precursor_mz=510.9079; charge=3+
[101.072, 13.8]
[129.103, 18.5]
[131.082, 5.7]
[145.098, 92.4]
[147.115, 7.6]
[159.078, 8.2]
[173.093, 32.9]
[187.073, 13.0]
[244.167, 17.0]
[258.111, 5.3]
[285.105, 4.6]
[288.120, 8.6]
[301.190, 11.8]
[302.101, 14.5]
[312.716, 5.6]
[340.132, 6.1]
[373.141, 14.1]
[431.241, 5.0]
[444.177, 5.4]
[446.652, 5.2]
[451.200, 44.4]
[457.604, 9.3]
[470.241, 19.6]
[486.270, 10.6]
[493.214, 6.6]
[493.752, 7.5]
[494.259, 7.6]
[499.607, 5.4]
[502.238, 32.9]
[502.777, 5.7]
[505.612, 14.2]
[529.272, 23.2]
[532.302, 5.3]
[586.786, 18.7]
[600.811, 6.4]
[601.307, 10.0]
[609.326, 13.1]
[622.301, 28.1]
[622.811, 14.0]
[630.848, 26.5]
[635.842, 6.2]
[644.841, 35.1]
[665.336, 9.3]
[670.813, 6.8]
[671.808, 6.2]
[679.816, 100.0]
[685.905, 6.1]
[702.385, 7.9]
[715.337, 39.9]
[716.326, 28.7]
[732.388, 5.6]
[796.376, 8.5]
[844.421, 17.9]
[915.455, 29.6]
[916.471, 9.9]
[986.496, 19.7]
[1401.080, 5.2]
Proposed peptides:
1. TADADAAAKDDGQGPK (almost certain)
Mods: none
Chemical formula: C61H99N19O27
Bonds covered: 13 of 15
Protein match: Sec-independent protein translocase protein TatC (tatC, A0A4P6HNJ1)
Residues: 374-389
Observed mass: 1529.702 Da
Fragment matches:
Q immonium: 101.072
y1-H2O: 129.103
a2: 145.098
y1: 147.115
int AD-CO: 159.078
b2: 173.093
int AD: 187.073
y2: 244.167
int ADA: 258.111
b3: 288.120
y3: 301.190
int DAD: 302.101
int ADAD: 373.141
y5: 486.270
y10 2+: 493.752
y10 2+ M+1: 494.259
y11 2+: 529.272
y12 2+: 586.786
y13 2+: 622.301
y14-H2O 2+: 670.813
y14 2+: 679.816
y15 2+: 715.337
y7: 716.326
y8: 844.421
y9: 915.455
y10: 986.496

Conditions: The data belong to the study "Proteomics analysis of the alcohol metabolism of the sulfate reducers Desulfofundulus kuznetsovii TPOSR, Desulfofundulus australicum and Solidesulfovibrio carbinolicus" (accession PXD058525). Recorded for this sample: material: cells; genotype: wild type; treatment: electron donor: methanol; dose: 20 mM; medium: sulfate basal medium with cobalt and vitamin B12; time: mid-exponential phase. Enzyme used for proteolysis: trypsin. Acquisition details: instrument Orbitrap Exploris 480, fragmentation HCD.